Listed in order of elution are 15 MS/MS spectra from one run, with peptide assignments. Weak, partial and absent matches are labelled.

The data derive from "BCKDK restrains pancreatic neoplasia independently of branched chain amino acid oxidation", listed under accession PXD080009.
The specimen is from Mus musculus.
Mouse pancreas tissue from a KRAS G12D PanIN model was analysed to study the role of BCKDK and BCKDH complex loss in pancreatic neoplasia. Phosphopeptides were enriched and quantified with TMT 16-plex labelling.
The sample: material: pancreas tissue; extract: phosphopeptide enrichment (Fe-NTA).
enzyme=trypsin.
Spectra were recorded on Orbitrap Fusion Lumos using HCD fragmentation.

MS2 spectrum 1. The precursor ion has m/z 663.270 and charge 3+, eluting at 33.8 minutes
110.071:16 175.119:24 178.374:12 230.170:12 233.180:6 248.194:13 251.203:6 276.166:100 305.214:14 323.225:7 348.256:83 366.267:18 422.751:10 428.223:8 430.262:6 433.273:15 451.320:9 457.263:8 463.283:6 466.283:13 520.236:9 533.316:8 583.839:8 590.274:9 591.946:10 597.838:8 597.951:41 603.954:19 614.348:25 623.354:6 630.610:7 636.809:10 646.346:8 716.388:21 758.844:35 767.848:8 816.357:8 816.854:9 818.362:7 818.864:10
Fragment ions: 175.119 y1, 276.166 y2, 520.236 y4, 463.283 b2, 422.751 b6-H3PO4++, 348.256 a1, 630.610 precursor-H3PO4+++, 305.214 whole tag
Sequence: [+304.2071]-ASVRGS[+79.9663]S[+79.9663]EDDEDTR
Match confidence: 75%
Other contenders: [+304.2071]-AS[+79.9663]VRGSS[+79.9663]EDDEDTR 10%

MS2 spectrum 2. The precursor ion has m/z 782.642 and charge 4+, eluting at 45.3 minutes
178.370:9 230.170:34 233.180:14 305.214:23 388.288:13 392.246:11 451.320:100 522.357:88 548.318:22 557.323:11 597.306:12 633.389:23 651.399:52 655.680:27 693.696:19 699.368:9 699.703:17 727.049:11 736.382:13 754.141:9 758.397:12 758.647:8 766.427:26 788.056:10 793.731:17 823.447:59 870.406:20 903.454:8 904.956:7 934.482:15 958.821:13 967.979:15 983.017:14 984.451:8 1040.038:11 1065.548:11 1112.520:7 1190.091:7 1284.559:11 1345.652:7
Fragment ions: 451.320 y1, 522.357 y2, 651.399 y3, 766.427 y4, 823.447 y5, 1065.548 y7, 967.979 y16++, 392.246 b1, 597.306 b5++, 633.389 y3-H2O, 934.482 y6-NH3, 548.318 b5-H3PO4++, 758.397 b8-H2O++, 983.017 b14-H3PO4++, 1040.038 b15-H3PO4++, 1190.091 b18-H3PO4++, 305.214 whole tag
Sequence: [+304.2071]-SS[+79.9663]SK[+304.2071]DSRPSQAAGDNQGDEAK[+304.2071]
Match confidence: 45%
Other contenders: [+304.2071]-SSS[+79.9663]K[+304.2071]DSRPSQAAGDNQGDEAK[+304.2071] 40%

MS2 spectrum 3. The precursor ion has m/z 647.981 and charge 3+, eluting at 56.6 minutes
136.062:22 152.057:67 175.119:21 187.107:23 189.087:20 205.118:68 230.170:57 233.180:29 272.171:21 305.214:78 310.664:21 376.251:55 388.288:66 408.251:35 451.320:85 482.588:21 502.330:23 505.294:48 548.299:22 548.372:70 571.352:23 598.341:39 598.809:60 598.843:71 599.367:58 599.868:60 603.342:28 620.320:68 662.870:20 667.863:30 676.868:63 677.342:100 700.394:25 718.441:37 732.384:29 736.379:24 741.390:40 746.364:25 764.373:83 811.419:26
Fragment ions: 205.118 y2, 376.251 b1, 505.294 b2, 620.320 b3, 677.342 b4, 764.373 b5, 187.107 y2-H2O, 746.364 b5-H2O, 676.868 b8-H3PO4++, 741.390 b9-H3PO4++, 736.379 a5, 305.214 whole tag
Sequence: [+304.2071]-AEDGSSS[+79.9663]K[+304.2071]EGTSV
Match confidence: 60%
Other contenders: [+304.2071]-AEDGSS[+79.9663]SK[+304.2071]EGTSV 35%

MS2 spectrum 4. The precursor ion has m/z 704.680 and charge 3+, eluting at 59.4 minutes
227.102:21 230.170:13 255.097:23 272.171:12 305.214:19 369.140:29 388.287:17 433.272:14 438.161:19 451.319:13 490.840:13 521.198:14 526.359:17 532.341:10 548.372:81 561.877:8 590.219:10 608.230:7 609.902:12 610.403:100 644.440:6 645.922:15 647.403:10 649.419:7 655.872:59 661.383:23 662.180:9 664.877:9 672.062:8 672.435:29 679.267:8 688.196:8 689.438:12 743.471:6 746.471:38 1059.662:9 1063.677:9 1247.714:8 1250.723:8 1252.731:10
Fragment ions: 451.319 y1, 548.372 y2, 490.840 y3++, 526.359 y4++, 561.877 y5++, 610.403 y6++, 645.922 y7++, 689.438 y8++, 255.097 b2-H3PO4, 369.140 b3-H3PO4, 672.435 int(PAAK[+304.2071]), 305.214 whole tag
Sequence: [+42.0106]-T[+79.9663]ENS[+79.9663]TSAPAAK[+304.2071]PK[+304.2071]
Match confidence: 70%
Other contenders: [+42.0106]-T[+79.9663]ENST[+79.9663]SAPAAK[+304.2071]PK[+304.2071] 20%

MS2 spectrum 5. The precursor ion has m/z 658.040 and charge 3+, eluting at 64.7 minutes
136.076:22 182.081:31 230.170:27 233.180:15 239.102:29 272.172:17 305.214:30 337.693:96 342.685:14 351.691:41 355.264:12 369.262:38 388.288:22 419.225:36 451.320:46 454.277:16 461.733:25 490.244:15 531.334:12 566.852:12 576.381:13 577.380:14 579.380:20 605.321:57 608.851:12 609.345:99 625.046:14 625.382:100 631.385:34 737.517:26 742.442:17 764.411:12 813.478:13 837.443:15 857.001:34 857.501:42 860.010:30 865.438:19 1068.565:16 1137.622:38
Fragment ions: 451.320 y1, 579.380 y2, 742.442 y3, 813.478 y4, 737.517 b1, 369.262 b1++, 1137.622 y8-H3PO4, 531.334 b5-H3PO4++, 566.852 b6-H3PO4++, 625.382 precursor-H3PO4+++, 136.076 immonium Y, 305.214 whole tag
Sequence: [+304.2071]-K[+304.2071]PSS[+79.9663]AAYQK[+304.2071]
Match confidence: 60%
Other contenders: [+304.2071]-K[+304.2071]PS[+79.9663]SAAYQK[+304.2071] 40%

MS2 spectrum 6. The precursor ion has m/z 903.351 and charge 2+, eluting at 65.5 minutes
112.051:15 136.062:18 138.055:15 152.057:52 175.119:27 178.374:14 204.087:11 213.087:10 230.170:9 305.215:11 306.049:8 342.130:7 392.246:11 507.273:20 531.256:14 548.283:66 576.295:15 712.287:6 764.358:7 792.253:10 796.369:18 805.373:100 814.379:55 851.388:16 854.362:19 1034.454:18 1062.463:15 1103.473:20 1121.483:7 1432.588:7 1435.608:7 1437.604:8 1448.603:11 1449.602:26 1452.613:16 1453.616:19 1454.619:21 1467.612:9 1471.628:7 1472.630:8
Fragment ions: 175.119 y1, 548.283 y4, 764.358 y6, 851.388 y7, 392.246 b1, 507.273 b2, 531.256 y4-NH3, 1034.454 y10-H3PO4, 576.295 b3-H3PO4, 854.362 precursor-H3PO4++, 305.215 whole tag
Sequence: [+304.2071]-SDS[+79.9663]GGS[+79.9663]SSEPFER
Match confidence: 95%
Calculated monoisotopic mass: 1804.6879 Da | Cleavages seen: 6 of 12

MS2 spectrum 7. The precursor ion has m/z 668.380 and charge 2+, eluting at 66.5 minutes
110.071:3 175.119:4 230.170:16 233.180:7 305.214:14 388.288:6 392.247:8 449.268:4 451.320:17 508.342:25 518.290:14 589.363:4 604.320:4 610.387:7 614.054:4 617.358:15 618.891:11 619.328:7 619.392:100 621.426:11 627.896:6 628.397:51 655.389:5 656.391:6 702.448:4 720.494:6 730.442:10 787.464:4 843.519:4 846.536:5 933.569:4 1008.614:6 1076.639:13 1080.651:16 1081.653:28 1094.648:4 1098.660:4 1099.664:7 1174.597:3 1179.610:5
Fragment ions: 451.320 y1, 508.342 y2, 621.426 y3, 720.494 y4, 392.247 b1, 449.268 b2, 846.536 y6-H3PO4, 518.290 b3-H3PO4, 617.358 b4-H3PO4, 730.442 b5-H3PO4, 787.464 b6-H3PO4, 619.392 precursor-H3PO4++, 305.214 whole tag
Sequence: [+304.2071]-SGS[+79.9663]VIGK[+304.2071]
Match confidence: 99%
Calculated monoisotopic mass: 1334.7456 Da | Cleavages seen: 6 of 6

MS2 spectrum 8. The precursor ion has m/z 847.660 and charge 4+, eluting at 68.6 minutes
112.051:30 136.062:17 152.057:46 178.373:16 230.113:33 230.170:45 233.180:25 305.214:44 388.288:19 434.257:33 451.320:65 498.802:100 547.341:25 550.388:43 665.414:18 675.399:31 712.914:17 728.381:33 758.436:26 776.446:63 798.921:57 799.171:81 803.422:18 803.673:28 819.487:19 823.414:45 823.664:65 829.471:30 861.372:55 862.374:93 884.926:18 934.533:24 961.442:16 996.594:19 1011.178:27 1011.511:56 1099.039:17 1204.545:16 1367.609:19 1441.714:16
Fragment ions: 451.320 y1, 550.388 y2, 665.414 y3, 712.914 y7-H3PO4++, 305.214 whole tag
Sequence: [+304.2071]-SGK[+304.2071]NSQEDS[+79.9663]EDS[+79.9663]EEK[+304.2071]DVK[+304.2071]
Match confidence: 20%
Other contenders: [+304.2071]-SGK[+304.2071]NS[+79.9663]QEDSEDS[+79.9663]EEK[+304.2071]DVK[+304.2071] 20%; [+304.2071]-S[+79.9663]GK[+304.2071]NSQEDSEDS[+79.9663]EEK[+304.2071]DVK[+304.2071] 10%

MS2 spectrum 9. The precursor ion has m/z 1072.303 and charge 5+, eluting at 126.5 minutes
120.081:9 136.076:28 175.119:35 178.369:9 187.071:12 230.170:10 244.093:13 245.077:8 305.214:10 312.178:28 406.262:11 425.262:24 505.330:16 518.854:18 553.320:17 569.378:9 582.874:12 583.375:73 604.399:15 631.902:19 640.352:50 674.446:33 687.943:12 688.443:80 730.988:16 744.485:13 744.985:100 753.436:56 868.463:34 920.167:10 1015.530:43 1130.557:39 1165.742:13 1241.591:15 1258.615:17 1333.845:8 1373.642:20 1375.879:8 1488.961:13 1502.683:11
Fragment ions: 175.119 y1, 312.178 y2, 425.262 y3, 553.320 y4, 640.352 y5, 753.436 y6, 868.463 y7, 1015.530 y8, 1130.557 y9, 1258.615 y10, 1373.642 y11, 1502.683 y12, 406.262 b1, 505.330 b2, 604.399 b3, 518.854 b4++, 1165.742 b5, 583.375 b5++, 631.902 b6++, 1375.879 b7, 688.443 b7++, 1488.961 b8, 744.985 b8++, 1241.591 y10-NH3, 187.071 int(EG), 244.093 int(DQ), 245.077 int(DE), 120.081 immonium F, 136.076 immonium Y, 305.214 whole tag
Sequence: [+304.2071]-TVVK[+304.2071]EPLLPPDDDT[+79.9663]RDNVYYYDEEGGGEEDQDFDLSQLHR
Match confidence: 75%
Other contenders: [+304.2071]-TVVK[+304.2071]EPLLPPDDDTRDNVYYY[+79.9663]DEEGGGEEDQDFDLSQLHR 5%; [+304.2071]-TVVK[+304.2071]EPLLPPDDDTRDNVY[+79.9663]YYDEEGGGEEDQDFDLSQLHR 5%; [+304.2071]-TVVK[+304.2071]EPLLPPDDDTRDNVYY[+79.9663]YDEEGGGEEDQDFDLSQLHR 5%

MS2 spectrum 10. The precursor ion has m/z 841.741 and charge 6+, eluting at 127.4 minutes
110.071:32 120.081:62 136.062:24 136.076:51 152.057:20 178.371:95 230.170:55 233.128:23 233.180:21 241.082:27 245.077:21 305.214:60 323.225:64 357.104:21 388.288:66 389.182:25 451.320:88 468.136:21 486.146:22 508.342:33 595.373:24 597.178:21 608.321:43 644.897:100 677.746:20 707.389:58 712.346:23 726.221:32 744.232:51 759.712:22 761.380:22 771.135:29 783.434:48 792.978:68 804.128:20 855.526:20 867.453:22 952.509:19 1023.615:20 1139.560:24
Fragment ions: 451.320 y1, 508.342 y2, 595.373 y3, 783.434 y5, 761.380 b12++, 867.453 b14++, 952.509 b16++, 759.712 b19+++, 389.182 int(LGMS), 110.071 immonium H, 305.214 whole tag
Sequence: [+304.2071]-C[+57.0215]GSGPVHISGQHLVAVEEDAES[+79.9663]EDEDEEDVK[+304.2071]LLGMSGK[+304.2071]
Match confidence: 60%

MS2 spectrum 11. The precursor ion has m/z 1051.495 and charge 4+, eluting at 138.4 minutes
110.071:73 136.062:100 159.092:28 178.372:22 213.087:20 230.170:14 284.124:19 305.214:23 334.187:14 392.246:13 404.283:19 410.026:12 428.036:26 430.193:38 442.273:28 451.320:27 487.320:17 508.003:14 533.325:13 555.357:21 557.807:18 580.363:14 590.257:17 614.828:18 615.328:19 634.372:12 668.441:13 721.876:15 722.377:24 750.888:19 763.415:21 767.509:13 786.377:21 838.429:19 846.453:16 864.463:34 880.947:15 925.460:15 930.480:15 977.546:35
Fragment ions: 451.320 y1, 580.363 y2, 392.246 b1, 634.372 b3, 763.415 b4, 864.463 b5, 977.546 b6, 557.807 b7++, 614.828 b8++, 721.876 b10++, 487.320 b2-H2O, 846.453 b5-H2O, 110.071 immonium H, 305.214 whole tag, 615.328 b8++ iso1, 722.377 b10++ iso1
Sequence: [+304.2071]-SLEETLHNVDLSSDDELPRDEEALEDS[+79.9663]AEEK[+304.2071]
Match confidence: 45%
Other contenders: [+304.2071]-SLEETLHNVDLSS[+79.9663]DDELPRDEEALEDSAEEK[+304.2071] 20%; [+304.2071]-SLEETLHNVDLS[+79.9663]SDDELPRDEEALEDSAEEK[+304.2071] 20%

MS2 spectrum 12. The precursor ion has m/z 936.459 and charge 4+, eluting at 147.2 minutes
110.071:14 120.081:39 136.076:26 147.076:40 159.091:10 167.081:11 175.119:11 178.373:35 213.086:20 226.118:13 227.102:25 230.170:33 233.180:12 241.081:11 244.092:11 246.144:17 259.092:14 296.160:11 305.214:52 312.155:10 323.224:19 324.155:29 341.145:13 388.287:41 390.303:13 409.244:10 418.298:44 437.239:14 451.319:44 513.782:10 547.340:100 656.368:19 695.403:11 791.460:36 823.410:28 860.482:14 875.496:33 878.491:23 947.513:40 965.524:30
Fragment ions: 147.076 y1, 246.144 y2, 418.298 b1, 547.340 b2, 791.460 b4, 878.491 b5, 860.482 b5-H2O, 947.513 b6-H3PO4, 390.303 a1, 312.155 int(PDV), 324.155 int(PPE), 341.145 int(PQD), 437.239 int(PPEL), 875.496 int(PDVMK[+304.2071]), 120.081 immonium F, 305.214 whole tag
Sequence: [+304.2071]-IEPFSS[+79.9663]PPELPDVMK[+304.2071]PQDSGGSANEQAVQ
Match confidence: 40%
Other contenders: [+304.2071]-IEPFSSPPELPDVMK[+304.2071]PQDSGGS[+79.9663]ANEQAVQ 25%; [+304.2071]-IEPFSSPPELPDVMK[+304.2071]PQDS[+79.9663]GGSANEQAVQ 25%

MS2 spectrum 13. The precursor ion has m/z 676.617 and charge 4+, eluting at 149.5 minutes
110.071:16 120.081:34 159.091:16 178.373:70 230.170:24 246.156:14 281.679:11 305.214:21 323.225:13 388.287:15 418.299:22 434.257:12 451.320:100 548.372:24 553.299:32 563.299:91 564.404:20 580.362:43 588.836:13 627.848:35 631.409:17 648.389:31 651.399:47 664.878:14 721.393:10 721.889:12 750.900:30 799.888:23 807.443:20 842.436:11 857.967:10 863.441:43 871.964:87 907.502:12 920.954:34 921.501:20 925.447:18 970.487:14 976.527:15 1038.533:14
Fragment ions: 451.320 y1, 580.362 y2, 651.399 y3, 418.299 b1, 799.888 b11++, 920.954 b13++, 970.487 b14++, 281.679 y2-H2O++, 664.878 b9-H3PO4++, 750.900 b11-H3PO4++, 807.443 b12-H3PO4++, 871.964 b13-H3PO4++, 921.501 b14-H3PO4++, 305.214 whole tag
Sequence: [+304.2071]-LELS[+79.9663]ENRISGDLEVLAEK[+304.2071]
Match confidence: 75%
Other contenders: [+304.2071]-LELSENRIS[+79.9663]GDLEVLAEK[+304.2071] 20%

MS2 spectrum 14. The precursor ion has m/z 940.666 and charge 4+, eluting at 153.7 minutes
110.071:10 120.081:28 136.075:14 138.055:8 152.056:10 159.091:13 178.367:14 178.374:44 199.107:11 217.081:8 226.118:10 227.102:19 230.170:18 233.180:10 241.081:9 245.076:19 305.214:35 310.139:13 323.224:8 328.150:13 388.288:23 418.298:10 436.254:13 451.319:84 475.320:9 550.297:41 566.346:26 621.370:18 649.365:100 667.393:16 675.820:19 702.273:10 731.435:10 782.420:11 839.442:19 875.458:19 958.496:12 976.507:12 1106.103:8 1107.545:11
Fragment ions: 451.319 y1, 566.346 y2, 667.393 y3, 782.420 y4, 839.442 y5, 436.254 b1, 550.297 b2, 649.365 b3, 875.458 b5, 976.507 b6, 1107.545 b7, 958.496 b6-H2O, 621.370 a3, 199.107 int(PE-CO), 217.081 int(DT), 227.102 int(PE), 245.076 int(DE), 310.139 int(PET-H2O), 328.150 int(PET), 702.273 int(PETMNE), 305.214 whole tag
Sequence: [+304.2071]-MNVPETMNEVLDMS[+79.9663]DDEGEDAITGDTDK[+304.2071]
Match confidence: 65%
Other contenders: [+304.2071]-MNVPETMNEVLDMSDDEGEDAIT[+79.9663]GDTDK[+304.2071] 25%

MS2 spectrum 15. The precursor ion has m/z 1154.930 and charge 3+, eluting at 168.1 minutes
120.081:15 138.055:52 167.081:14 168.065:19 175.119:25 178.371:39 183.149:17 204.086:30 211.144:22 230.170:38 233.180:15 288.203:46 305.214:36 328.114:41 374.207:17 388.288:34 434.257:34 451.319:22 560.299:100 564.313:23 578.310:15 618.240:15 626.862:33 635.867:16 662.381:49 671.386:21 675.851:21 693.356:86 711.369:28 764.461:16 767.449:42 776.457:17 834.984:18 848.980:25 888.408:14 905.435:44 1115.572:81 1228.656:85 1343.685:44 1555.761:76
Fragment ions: 175.119 y1, 288.203 y2, 564.313 y4, 693.356 y5, 905.435 y7, 1115.572 y9, 1228.656 y10, 1343.685 y11, 1555.761 y13, 434.257 b1, 675.851 b6++, 711.369 b7++, 888.408 y7-NH3, 560.299 b3-H3PO4, 626.862 b6-H3PO4++, 662.381 b7-H3PO4++, 767.449 b9-H3PO4++, 848.980 b10-H3PO4++, 183.149 int(PI-CO), 211.144 int(PI), 328.114 int(PDD), 374.207 int(PIY), 618.240 int(PDEFE), 764.461 int(PYK[+304.2071]A), 120.081 immonium F, 305.214 whole tag
Sequence: [+304.2071]-EGS[+79.9663]PYK[+304.2071]APIYIPDDIPIPDEFELR
Match confidence: 99%
Calculated monoisotopic mass: 3461.7657 Da | Cleavages seen: 12 of 23